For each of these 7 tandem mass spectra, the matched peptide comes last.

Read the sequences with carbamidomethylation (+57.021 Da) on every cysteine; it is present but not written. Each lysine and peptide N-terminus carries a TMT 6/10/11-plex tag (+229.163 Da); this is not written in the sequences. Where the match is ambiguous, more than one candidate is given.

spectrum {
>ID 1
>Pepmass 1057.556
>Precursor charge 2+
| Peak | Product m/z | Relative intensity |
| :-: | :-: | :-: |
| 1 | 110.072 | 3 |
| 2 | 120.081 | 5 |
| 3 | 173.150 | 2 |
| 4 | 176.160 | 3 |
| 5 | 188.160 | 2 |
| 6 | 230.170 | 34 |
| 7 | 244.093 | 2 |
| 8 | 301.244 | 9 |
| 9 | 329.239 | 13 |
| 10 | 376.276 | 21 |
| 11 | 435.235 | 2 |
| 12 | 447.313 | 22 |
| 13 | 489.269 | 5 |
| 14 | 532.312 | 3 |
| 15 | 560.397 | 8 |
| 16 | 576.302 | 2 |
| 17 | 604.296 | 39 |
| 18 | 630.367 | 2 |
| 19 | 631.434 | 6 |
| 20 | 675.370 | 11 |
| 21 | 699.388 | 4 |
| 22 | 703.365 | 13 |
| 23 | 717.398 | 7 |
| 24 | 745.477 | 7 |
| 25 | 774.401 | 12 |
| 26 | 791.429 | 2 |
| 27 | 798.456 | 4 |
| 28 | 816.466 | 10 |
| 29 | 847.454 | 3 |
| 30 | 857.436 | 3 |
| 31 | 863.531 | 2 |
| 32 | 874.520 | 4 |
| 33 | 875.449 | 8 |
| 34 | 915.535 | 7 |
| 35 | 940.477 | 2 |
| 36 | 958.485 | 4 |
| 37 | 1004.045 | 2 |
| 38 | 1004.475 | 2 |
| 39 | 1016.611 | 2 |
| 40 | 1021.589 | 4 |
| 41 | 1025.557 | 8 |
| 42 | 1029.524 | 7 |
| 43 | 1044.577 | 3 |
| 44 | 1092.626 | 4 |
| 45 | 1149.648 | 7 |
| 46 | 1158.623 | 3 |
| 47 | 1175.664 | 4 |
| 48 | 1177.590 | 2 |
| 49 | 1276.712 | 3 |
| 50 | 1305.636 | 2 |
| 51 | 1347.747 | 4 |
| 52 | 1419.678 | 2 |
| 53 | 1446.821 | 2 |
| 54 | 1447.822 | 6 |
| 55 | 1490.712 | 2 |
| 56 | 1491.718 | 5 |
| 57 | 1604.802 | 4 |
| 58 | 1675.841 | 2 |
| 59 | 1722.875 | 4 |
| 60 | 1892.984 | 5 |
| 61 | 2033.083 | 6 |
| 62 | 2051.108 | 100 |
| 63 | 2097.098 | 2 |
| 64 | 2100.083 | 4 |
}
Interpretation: VCDVATM[Oxidation]AFENAIAK
Confidence in the match: secure
Modified residues: oxidation on M7; Formula: C86[13C]8H154N20[15N]2O28S2; Matched intensity: 56%; Taxon: Staphylococcus aureus; Residues the ladder does not order: none
Fragment assignments: imm F 120.081, tag ion 230.170, a1+ 301.244, b1+ 329.239, y1+ 376.276, y2+ 447.313, b2+ 489.269, y3+ 560.397, a3+ 576.302, b3+ 604.296, y4+ 631.434, a4+ 675.370, b4+ 703.365, y5+ 745.477, b5+ 774.401, a6+ 847.454, b6-H2O+ 857.436, y6+ 874.520, b6+ 875.449, b7-CH4SO+ 958.485, b7-H2O+ 1004.475, y7+ 1021.589, p-CH4SO++ 1025.557, b8-CH4SO+ 1029.524, y8+ 1092.626, y9-CH4SO+ 1175.664, y10-CH4SO+ 1276.712, b10-CH4SO+ 1305.636, y11-CH4SO+ 1347.747, b11-CH4SO+ 1419.678, y12-CH4SO+ 1446.821, b12-CH4SO+ 1490.712

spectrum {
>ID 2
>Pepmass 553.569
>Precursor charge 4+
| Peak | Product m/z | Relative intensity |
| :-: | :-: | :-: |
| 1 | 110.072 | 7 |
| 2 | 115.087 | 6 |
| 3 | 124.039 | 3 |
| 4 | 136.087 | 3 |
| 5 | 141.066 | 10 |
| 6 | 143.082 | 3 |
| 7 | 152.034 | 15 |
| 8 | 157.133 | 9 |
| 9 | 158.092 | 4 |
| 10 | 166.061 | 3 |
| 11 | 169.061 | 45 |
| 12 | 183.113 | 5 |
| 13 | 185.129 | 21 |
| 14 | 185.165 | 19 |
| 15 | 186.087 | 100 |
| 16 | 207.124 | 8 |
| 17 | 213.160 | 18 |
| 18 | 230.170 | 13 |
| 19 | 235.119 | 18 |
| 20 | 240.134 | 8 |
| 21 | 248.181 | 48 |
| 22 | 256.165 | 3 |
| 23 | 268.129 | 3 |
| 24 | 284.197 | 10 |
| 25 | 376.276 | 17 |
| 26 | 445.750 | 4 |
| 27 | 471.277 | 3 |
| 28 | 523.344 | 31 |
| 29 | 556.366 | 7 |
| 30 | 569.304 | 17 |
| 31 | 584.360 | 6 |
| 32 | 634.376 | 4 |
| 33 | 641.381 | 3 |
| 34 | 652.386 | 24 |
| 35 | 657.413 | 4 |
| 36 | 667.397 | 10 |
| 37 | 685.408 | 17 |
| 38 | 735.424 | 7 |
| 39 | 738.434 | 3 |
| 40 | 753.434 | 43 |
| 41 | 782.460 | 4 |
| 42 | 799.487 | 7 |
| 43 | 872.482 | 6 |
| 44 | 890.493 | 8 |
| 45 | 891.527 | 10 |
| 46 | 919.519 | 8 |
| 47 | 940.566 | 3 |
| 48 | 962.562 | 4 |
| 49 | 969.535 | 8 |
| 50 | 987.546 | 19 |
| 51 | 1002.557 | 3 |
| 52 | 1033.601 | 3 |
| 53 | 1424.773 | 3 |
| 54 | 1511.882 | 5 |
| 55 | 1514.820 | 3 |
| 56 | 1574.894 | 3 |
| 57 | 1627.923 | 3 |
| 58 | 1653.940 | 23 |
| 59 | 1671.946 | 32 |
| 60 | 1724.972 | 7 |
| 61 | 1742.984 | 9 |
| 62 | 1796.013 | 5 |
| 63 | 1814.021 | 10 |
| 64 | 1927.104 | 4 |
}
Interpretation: GQVLAAPGSITPHTEFK
Confidence in the match: probable
Modified residues: only the fixed ones; Formula: C95[13C]8H165N23[15N]2O28; Matched intensity: 28%; Taxon: Staphylococcus aureus; Residues the ladder does not order: G1-T11
Fragment assignments: imm H 110.072, tag ion 230.170, internal AAP 240.134, internal LAA 256.165, internal VLA 284.197, y1+ 376.276, y5++ 445.750, y2+ 523.344, y3-H2O+ 634.376, y3+ 652.386, y4-H2O+ 735.424, y4+ 753.434, y5-H2O+ 872.482, y5+ 890.493, y6-H2O+ 969.535, y6+ 987.546, y11-H2O+ 1424.773

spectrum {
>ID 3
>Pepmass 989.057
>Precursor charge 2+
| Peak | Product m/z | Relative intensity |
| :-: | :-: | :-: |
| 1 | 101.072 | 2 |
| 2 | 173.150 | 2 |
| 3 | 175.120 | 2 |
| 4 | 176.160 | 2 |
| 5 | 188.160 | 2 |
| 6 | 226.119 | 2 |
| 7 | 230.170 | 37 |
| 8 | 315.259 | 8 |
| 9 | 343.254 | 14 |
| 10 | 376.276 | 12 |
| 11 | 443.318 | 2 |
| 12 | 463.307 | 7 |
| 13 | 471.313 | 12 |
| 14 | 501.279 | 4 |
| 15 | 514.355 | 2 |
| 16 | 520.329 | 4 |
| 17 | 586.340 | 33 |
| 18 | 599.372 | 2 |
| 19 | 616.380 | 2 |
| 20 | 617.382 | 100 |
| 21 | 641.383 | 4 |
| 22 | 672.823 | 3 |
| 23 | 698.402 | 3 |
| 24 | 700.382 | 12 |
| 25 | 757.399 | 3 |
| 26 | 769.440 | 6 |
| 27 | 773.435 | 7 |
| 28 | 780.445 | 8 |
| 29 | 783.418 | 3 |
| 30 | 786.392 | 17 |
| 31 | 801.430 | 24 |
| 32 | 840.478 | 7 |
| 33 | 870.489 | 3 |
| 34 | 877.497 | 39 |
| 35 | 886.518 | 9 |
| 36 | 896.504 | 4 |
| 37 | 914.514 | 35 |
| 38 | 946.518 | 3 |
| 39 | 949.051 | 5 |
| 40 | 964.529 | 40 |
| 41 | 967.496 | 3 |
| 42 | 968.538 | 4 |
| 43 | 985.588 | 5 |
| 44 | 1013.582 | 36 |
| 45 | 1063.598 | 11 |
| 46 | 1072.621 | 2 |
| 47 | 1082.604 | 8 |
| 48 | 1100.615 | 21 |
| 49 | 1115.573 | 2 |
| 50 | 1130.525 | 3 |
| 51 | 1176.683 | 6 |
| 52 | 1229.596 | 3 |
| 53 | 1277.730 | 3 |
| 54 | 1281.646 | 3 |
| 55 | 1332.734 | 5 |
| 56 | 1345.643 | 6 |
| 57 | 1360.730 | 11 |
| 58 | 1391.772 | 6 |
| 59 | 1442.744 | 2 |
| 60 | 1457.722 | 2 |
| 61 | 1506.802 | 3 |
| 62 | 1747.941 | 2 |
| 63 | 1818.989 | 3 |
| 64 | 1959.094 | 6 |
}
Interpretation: LQDNTLVSPYPGSK
Confidence in the match: secure
Modified residues: only the fixed ones; Formula: C83[13C]8H147N19[15N]2O27; Matched intensity: 83%; Residues the ladder does not order: none
Fragment assignments: imm Q 101.072, tag ion 230.170, a1+ 315.259, b1+ 343.254, y1+ 376.276, a2+ 443.318, y2+ 463.307, b2+ 471.313, y3+ 520.329, b3+ 586.340, y4-H2O+ 599.372, y4+ 617.382, b4+ 700.382, a5+ 773.435, y5+ 780.445, b5-H2O+ 783.418, b5+ 801.430, y6+ 877.497, a6+ 886.518, b6-H2O+ 896.504, b6+ 914.514, y7-H2O+ 946.518, y7+ 964.529, a7+ 985.588, b7+ 1013.582, y8+ 1063.598, a8+ 1072.621, b8-H2O+ 1082.604, b8+ 1100.615, y9+ 1176.683, y10+ 1277.730, a10+ 1332.734, b10+ 1360.730, y11+ 1391.772, y12+ 1506.802

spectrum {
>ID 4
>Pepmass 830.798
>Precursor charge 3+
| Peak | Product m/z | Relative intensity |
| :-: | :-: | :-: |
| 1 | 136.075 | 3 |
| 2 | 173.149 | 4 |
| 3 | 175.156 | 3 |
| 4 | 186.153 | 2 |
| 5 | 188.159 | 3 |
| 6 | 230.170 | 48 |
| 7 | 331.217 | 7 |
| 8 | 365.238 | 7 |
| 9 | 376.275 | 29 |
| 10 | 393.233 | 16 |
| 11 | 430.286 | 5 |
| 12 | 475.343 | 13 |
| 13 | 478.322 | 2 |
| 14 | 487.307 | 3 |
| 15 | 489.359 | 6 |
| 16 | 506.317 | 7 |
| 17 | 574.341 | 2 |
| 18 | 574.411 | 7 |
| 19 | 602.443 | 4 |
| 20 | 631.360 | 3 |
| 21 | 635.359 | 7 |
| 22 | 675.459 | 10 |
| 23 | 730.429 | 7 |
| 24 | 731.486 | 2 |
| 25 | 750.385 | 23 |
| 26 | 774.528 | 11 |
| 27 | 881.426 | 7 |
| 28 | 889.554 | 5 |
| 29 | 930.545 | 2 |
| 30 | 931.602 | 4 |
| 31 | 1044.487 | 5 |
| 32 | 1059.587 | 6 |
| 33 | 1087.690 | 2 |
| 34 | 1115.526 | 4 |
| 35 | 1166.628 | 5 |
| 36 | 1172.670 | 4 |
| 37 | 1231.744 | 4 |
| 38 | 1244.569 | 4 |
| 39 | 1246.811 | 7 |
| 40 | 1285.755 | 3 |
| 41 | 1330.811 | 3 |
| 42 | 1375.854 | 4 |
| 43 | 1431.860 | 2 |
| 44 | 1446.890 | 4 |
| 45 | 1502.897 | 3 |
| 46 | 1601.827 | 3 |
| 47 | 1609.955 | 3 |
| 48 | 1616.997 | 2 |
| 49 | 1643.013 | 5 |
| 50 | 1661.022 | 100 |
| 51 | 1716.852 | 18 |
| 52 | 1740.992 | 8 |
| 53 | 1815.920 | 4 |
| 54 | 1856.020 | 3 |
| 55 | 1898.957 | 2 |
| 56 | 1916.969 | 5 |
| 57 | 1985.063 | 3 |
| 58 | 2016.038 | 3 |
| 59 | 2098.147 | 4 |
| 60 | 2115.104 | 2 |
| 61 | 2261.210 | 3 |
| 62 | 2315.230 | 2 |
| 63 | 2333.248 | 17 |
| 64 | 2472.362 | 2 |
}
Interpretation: YLEDMYAEKDVTVVK
Confidence in the match: secure
Modified residues: only the fixed ones; Formula: C105[13C]12H187N20[15N]3O33S; Matched intensity: 57%; Taxon: Staphylococcus aureus; Residues the ladder does not order: none
Fragment assignments: imm Y 136.075, tag ion 230.170, a1+ 365.238, y1+ 376.275, b1+ 393.233, y2+ 475.343, a2+ 478.322, internal EK 487.307, b2+ 506.317, y3+ 574.411, b3+ 635.359, y4+ 675.459, b4+ 750.385, y5+ 774.528, b5+ 881.426, y6+ 889.554, b6+ 1044.487, b7+ 1115.526, b8+ 1244.569, y7+ 1246.811, y8+ 1375.854, y9+ 1446.890, b9+ 1601.827, y10+ 1609.955, b10+ 1716.852, y11+ 1740.992, b11+ 1815.920, y12+ 1856.020, b12-H2O+ 1898.957, b12+ 1916.969, y13+ 1985.063, b13+ 2016.038, y14+ 2098.147, b14+ 2115.104

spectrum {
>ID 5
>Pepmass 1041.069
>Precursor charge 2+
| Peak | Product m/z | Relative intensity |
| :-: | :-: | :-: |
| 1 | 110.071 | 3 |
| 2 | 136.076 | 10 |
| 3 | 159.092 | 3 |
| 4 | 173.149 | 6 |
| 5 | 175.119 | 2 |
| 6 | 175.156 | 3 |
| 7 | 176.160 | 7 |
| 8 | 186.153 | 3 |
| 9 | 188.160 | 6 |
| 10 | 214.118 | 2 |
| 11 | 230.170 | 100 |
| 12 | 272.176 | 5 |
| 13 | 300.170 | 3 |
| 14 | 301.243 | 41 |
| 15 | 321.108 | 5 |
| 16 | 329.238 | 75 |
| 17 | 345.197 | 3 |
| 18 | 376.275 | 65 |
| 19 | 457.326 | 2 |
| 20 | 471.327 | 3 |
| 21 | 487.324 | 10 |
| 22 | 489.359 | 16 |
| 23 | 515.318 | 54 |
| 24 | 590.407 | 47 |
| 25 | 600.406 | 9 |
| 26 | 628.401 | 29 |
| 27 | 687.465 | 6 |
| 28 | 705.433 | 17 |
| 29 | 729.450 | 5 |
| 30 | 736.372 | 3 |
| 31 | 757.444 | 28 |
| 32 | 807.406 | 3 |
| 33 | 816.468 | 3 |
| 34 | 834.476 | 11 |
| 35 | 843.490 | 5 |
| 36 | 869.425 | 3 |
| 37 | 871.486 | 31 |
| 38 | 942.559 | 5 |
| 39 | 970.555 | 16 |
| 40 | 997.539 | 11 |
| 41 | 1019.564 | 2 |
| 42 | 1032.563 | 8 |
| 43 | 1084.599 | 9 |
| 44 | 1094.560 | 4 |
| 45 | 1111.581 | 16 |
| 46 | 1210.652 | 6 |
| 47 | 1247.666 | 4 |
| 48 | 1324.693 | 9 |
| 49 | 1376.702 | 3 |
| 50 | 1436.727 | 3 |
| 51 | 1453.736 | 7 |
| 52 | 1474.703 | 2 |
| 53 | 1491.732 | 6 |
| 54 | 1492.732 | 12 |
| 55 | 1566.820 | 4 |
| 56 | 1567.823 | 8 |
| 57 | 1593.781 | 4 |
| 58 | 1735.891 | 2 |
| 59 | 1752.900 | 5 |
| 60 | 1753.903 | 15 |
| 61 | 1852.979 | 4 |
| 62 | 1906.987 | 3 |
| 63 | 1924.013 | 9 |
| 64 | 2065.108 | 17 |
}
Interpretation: VWIENVNYEDTIK
Confidence in the match: secure
Modified residues: only the fixed ones; Formula: C90[13C]8H151N19[15N]2O28; Matched intensity: 83%; Residues the ladder does not order: none
Fragment assignments: imm Y 136.076, imm W 159.092, internal NV 214.118, tag ion 230.170, internal WI-CO 272.176, internal WI 300.170, a1+ 301.243, b1+ 329.238, y1+ 376.275, a2+ 487.324, y2+ 489.359, b2+ 515.318, y3+ 590.407, a3+ 600.406, b3+ 628.401, y4+ 705.433, a4+ 729.450, b4+ 757.444, y5-H2O+ 816.468, y5+ 834.476, a5+ 843.490, b5+ 871.486, a6+ 942.559, b6+ 970.555, y6+ 997.539, p-NH3++ 1032.563, b7+ 1084.599, y7-NH3+ 1094.560, y7+ 1111.581, y8+ 1210.652, b8+ 1247.666, y9+ 1324.693, b9+ 1376.702, y10+ 1453.736, b10-NH3+ 1474.703, b10+ 1491.732, y11+ 1566.820, y12+ 1752.900

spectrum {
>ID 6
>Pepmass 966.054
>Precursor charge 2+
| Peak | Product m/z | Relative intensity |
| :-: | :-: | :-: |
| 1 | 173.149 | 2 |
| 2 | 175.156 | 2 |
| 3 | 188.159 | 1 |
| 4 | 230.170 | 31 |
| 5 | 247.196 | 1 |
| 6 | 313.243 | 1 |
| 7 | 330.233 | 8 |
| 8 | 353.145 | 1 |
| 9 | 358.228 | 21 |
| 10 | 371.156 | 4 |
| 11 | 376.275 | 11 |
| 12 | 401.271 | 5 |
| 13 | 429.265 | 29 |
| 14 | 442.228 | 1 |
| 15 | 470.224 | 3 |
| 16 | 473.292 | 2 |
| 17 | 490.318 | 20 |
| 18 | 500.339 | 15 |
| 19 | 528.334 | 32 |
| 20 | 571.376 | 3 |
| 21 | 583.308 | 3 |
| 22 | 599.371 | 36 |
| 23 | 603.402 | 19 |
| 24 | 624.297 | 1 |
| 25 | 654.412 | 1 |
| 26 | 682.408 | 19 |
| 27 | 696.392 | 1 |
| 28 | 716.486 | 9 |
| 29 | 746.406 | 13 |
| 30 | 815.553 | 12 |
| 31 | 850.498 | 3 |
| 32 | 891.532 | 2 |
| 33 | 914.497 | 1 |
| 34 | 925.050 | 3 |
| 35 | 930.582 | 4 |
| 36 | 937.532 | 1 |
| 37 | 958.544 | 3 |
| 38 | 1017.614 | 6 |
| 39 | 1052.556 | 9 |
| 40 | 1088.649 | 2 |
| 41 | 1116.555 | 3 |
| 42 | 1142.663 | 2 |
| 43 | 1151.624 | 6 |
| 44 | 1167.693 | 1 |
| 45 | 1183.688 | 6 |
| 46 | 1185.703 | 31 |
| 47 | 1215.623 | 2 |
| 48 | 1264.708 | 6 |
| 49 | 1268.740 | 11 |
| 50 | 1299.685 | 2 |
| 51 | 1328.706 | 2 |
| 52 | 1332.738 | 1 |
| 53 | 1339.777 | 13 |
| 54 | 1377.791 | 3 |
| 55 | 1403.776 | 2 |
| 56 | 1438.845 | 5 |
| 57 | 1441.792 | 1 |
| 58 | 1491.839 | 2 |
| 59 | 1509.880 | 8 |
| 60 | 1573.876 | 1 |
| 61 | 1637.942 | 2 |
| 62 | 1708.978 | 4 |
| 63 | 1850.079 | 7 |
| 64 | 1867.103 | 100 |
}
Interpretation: QAVAM[Oxidation]PASDVIINK
Confidence in the match: secure
Modified residues: oxidation on M5; Formula: C79[13C]8H149N19[15N]2O25S; Matched intensity: 74%; Residues the ladder does not order: none
Fragment assignments: tag ion 230.170, a1+ 330.233, b1+ 358.228, internal PASD 371.156, y1+ 376.275, a2+ 401.271, b2+ 429.265, internal PASDV 470.224, y2-NH3+ 473.292, y2+ 490.318, a3+ 500.339, b3+ 528.334, a4+ 571.376, internal PASDVI 583.308, b4+ 599.371, y3+ 603.402, b5-CH4SO+ 682.408, y4+ 716.486, b5+ 746.406, y5+ 815.553, b7-CH4SO+ 850.498, b7+ 914.497, y6+ 930.582, b8-CH4SO+ 937.532, y7+ 1017.614, b9-CH4SO+ 1052.556, y8+ 1088.649, b9+ 1116.555, b10-CH4SO+ 1151.624, y9-H2O+ 1167.693, y9+ 1185.703, b10+ 1215.623, b11-CH4SO+ 1264.708, y10-CH4SO+ 1268.740, b11+ 1328.706, y10+ 1332.738, y11-CH4SO+ 1339.777, b12-CH4SO+ 1377.791, y11+ 1403.776, y12-CH4SO+ 1438.845, b12+ 1441.792, b13-CH4SO+ 1491.839, y13-CH4SO+ 1509.880, y13+ 1573.876

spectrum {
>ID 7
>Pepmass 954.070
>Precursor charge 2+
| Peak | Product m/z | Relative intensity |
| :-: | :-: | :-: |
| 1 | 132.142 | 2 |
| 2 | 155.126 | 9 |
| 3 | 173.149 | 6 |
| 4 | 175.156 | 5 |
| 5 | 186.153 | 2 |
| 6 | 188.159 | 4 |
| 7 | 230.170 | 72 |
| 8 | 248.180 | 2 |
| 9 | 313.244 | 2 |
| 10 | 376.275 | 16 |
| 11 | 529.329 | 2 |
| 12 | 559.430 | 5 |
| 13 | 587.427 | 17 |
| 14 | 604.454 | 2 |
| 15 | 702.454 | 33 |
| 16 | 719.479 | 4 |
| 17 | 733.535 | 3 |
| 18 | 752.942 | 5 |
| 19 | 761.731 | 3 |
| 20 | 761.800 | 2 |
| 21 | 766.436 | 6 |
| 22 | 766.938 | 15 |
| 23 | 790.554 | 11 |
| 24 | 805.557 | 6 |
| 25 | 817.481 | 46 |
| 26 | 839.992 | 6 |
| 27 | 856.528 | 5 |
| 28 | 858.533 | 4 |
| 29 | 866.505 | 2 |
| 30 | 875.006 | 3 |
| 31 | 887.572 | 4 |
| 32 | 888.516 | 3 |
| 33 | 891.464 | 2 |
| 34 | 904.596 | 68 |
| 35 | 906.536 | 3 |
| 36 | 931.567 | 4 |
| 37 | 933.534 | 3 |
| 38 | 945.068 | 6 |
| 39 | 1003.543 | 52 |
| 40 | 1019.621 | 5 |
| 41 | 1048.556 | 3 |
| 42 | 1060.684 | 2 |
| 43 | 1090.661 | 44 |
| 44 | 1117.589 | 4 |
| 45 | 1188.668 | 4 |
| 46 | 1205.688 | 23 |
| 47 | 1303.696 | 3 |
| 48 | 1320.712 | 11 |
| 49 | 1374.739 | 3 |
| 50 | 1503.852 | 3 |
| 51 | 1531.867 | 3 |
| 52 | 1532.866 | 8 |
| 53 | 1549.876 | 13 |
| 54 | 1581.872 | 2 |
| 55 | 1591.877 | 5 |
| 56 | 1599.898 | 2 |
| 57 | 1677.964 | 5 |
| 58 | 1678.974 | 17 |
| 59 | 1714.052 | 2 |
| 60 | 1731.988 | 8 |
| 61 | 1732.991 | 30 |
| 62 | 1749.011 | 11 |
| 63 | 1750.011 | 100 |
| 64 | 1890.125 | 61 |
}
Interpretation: KDDADNGKK
Confidence in the match: secure
Modified residues: only the fixed ones; Formula: C71[13C]16H147N17[15N]4O25; Matched intensity: 54%; Residues the ladder does not order: none
Fragment assignments: tag ion 230.170, y1+ 376.275, internal NGK 529.329, a1+ 559.430, b1+ 587.427, b2+ 702.454, y2+ 733.535, b8++ 766.436, y3+ 790.554, b3+ 817.481, y4-NH3+ 887.572, b4+ 888.516, y4+ 904.596, p-H2O++ 945.068, b5+ 1003.543, y5+ 1019.621, y6+ 1090.661, b6+ 1117.589, y7-NH3+ 1188.668, y7+ 1205.688, y8-NH3+ 1303.696, y8+ 1320.712, b8+ 1531.867

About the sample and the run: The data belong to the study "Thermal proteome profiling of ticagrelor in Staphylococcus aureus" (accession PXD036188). Sample: Staphylococcus aureus. enzyme=trypsin. Acquisition instrument: Q Exactive.